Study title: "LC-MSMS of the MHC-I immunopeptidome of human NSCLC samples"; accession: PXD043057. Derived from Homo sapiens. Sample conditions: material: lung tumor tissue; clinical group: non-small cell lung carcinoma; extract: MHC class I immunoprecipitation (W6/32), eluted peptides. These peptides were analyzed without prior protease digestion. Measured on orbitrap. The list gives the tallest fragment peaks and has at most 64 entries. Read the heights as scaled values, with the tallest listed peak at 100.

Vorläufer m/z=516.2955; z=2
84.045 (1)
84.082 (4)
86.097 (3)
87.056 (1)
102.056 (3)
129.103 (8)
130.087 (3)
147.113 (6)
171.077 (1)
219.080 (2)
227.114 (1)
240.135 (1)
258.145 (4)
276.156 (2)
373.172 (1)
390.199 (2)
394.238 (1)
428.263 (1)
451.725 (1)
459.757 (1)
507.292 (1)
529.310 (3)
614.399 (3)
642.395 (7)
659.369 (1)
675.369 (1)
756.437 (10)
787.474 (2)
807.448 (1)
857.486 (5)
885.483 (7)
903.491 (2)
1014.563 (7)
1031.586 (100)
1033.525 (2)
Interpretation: SRLATLNEK 0.99
Modified residues: none
Chemical formula: C43H78N14O15
Backbone bonds with an ion: 6 of 8
Protein: Protein BRICK1 (BRK1, Q8WUW1)
Protein's organism: Homo sapiens
Observed mass: 1030.576 Da
Order not fixed by the main ion series: S1-L3
Assignments: precursor = 1031.586, b7 = 756.437, y1-H2O = 129.103, b8 = 885.483, b6 = 642.395, y1 = 147.113, a8 = 857.486, immonium K-NH3 = 84.082, y2-H2O = 258.145, y1-NH3 = 130.087, b5 = 529.310, immonium E = 102.056, a6 = 614.399, immonium L/I = 86.097, y2 = 276.156, y3 = 390.199, y3-NH3 = 373.172, b4 = 428.263, immonium N = 87.056, precursor-H2O++ = 507.292, y6 = 675.369, immonium E-H2O = 84.045, b2-NH3 = 227.114